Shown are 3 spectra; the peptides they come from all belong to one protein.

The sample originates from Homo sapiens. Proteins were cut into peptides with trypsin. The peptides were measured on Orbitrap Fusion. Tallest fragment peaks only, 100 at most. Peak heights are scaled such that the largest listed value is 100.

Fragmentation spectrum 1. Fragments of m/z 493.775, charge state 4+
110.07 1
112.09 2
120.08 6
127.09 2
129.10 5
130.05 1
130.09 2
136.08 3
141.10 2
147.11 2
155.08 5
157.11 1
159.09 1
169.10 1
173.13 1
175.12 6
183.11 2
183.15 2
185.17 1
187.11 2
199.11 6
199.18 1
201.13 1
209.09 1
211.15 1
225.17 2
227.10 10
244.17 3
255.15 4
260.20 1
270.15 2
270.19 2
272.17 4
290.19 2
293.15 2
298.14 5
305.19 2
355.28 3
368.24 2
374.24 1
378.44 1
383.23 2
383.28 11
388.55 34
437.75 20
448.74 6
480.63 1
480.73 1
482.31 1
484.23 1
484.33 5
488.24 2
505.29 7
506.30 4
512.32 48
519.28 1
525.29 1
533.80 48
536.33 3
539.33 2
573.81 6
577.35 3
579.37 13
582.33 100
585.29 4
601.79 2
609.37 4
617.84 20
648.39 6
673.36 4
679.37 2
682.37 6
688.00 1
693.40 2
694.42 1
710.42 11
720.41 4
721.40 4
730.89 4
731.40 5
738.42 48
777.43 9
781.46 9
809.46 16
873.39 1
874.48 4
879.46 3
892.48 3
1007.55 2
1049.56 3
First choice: RLLEPEAPGLC(cm)RPPLPR
Reliability: 99%
Fragment annotation: 112.09 -> imm. R-NH3, 127.09 -> b2-NH3++, 141.10 -> internal AP-CO, 155.08 -> internal PG, 157.11 -> y1-H2O, 169.10 -> internal AP, 175.12 -> y1, 183.15 -> internal PL-CO, 199.11 -> internal EP-CO, 209.09 -> internal EP-H2O, 211.15 -> internal PL, 227.10 -> internal EP, 255.15 -> y2-NH3, 270.19 -> b2, 272.17 -> y2, 290.19 -> y5++, 298.14 -> internal PEA, 305.19 -> b5++, 355.28 -> a3, 368.24 -> y6++, 383.28 -> b3, 388.55 -> y10+++, 448.74 -> y7++, 482.31 -> y4, 484.33 -> a4, 505.29 -> y8++, 512.32 -> b4, 533.80 -> y9++, 573.81 -> y10-NH3++, 579.37 -> y5, 582.33 -> y10++, 585.29 -> internal PGLC(cm)R, 617.84 -> y11++, 673.36 -> y12-H2O++, 682.37 -> y12++, 710.42 -> a6, 720.41 -> b6-H2O, 730.89 -> y13++, 731.40 -> y13++ M+1, 738.42 -> b6, 781.46 -> a7, 809.46 -> b7, 879.46 -> y7-NH3, 1049.56 -> y9-NH3

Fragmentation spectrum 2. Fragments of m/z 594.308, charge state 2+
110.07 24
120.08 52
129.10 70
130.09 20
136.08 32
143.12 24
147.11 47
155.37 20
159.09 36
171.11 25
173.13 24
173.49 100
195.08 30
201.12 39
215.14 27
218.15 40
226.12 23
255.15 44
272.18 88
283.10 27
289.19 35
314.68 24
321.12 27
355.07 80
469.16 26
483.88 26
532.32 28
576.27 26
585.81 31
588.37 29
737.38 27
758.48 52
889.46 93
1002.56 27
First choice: (pyro)-QNGM(ox)GLSIVAAK
Reliability: 99%
Fragment annotation: 129.10 -> y1-H2O, 130.09 -> y1-NH3, 147.11 -> y1, 201.12 -> y2-NH3, 218.15 -> y2, 283.10 -> b3, 289.19 -> y3, 469.16 -> b5-H2O, 588.37 -> y6, 758.48 -> y8

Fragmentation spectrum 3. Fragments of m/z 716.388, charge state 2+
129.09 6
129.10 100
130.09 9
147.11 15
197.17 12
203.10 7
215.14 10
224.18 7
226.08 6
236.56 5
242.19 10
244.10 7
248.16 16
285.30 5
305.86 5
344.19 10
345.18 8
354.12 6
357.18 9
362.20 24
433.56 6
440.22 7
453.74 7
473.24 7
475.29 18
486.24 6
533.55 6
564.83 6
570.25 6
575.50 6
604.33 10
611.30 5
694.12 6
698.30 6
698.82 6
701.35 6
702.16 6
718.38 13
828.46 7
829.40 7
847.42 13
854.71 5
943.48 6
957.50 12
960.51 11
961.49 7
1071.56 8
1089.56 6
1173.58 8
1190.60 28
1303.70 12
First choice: KLTELENELNTK
Reliability: 99%
Fragment annotation: 129.10 -> y1-H2O, 130.09 -> y1-NH3, 147.11 -> y1, 215.14 -> internal LT, 224.18 -> b2-H2O, 226.08 -> internal EN-H2O, 242.19 -> b2, 244.10 -> internal EN, 248.16 -> y2, 344.19 -> y3-H2O, 345.18 -> y3-NH3, 357.18 -> internal LEN, 362.20 -> y3, 475.29 -> y4, 604.33 -> y5, 701.35 -> y6-NH3, 718.38 -> y6, 828.46 -> b7, 829.40 -> y7-H2O, 847.42 -> y7, 943.48 -> y8-NH3, 957.50 -> b8, 960.51 -> y8, 1071.56 -> y9-H2O, 1089.56 -> y9, 1173.58 -> y10-NH3, 1190.60 -> y10, 1303.70 -> y11

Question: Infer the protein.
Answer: Afadin (AFDN, P55196).